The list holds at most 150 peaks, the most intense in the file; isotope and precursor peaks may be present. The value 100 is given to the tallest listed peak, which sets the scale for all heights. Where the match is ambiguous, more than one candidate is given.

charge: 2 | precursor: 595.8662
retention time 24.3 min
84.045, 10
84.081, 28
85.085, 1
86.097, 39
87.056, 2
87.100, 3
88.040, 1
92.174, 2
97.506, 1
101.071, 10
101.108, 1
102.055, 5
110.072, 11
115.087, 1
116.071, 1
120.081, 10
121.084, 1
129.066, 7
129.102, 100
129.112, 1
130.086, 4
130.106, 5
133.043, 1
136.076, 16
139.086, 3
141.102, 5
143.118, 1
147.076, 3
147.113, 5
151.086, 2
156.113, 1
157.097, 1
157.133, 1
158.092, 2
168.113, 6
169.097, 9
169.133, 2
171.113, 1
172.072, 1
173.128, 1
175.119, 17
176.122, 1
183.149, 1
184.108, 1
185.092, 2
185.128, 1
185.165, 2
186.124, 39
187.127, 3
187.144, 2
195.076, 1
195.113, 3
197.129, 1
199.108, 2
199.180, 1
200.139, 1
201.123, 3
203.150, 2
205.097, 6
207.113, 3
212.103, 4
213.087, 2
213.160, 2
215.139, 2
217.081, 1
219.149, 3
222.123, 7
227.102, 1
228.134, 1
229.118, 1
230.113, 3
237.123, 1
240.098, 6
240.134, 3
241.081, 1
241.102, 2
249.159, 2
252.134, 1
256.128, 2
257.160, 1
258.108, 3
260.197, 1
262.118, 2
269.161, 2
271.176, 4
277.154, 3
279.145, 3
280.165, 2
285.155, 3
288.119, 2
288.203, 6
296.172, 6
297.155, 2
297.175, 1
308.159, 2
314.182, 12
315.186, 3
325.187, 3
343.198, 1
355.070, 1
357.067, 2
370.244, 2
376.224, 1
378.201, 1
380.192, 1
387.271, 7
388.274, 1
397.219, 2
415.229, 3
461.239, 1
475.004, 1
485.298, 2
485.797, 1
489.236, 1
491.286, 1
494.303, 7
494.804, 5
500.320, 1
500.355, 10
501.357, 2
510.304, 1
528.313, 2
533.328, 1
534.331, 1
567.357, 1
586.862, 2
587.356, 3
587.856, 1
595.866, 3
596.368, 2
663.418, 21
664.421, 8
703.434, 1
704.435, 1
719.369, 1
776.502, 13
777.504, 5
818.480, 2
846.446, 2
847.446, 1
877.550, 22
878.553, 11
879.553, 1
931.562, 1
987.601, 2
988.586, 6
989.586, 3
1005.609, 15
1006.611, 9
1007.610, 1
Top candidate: GKQTLYLVIR (almost certain)
Molecular formula: C55H95N15O14 | Precursor mass error: -0.4 ppm | Intensity explained: 60% | Cleavages seen: 9 of 9 | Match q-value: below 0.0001 | Protein: peptidase Do (VSAL_I2667, B6ELY8) | Organism: Aliivibrio salmonicida | Measured neutral mass: 1189.718 Da
Marked peaks: 84.045 imm(Q-NH3), 84.081 imm(K-NH3), 85.085 imm(K-NH3) M+1, 86.097 imm(L/I), 87.100 imm(L/I) M+1, 101.071 imm(Q), 101.108 imm(K), 129.112 imm(R), 136.076 imm(Y), 158.092 y1-NH3, 168.113 b2-H2O, 169.097 b2-NH3, 175.119 y1, 176.122 y1 M+1, 185.165 internal-LV-CO, 186.124 b2, 187.127 b2 M+1, 187.144 internal-TL-CO, 197.129 internal-TL-H2O, 212.103 internal-QT-H2O, 213.160 internal-LV, 215.139 internal-TL, 230.113 internal-QT, 249.159 internal-LY-CO, 257.160 internal-KQ, 271.176 y2-NH3, 277.154 internal-LY, 288.203 y2, 296.172 b3-H2O, 297.155 b3-NH3, 297.175 b3-H2O M+1, 314.182 b3, 315.186 b3 M+1, 325.187 internal-QTL-H2O, 343.198 internal-QTL, 370.244 y3-NH3, 376.224 internal-YLV, 378.201 internal-TLY, 387.271 y3, 388.274 y3 M+1, 397.219 b4-H2O, 415.229 b4, 491.286 internal-TLYL, 494.303 y8-H2O^2, 494.804 y8-H2O^2 M+1, 500.320 a5, 500.355 y4, 501.357 y4 M+1, 510.304 b5-H2O, 528.313 b5, 567.357 y9^2, 586.862 precursor-H2O^2, 587.356 precursor-NH3^2, 587.856 precursor-NH3^2 M+1, 595.866 precursor^2, 596.368 precursor^2 M+1, 663.418 y5, 664.421 y5 M+1, 776.502 y6, 777.504 y6 M+1, 877.550 y7, 878.553 y7 M+1, 879.553 y7 M+2, 987.601 y8-H2O, 988.586 y8-NH3, 989.586 y8-NH3 M+1, 1005.609 y8, 1006.611 y8 M+1, 1007.610 y8 M+2

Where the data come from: The biological material was derived from Aliivibrio salmonicida LFI1238. Digestion enzyme: trypsin. Spectra were acquired by HCD fragmentation; the instrument was Q Exactive.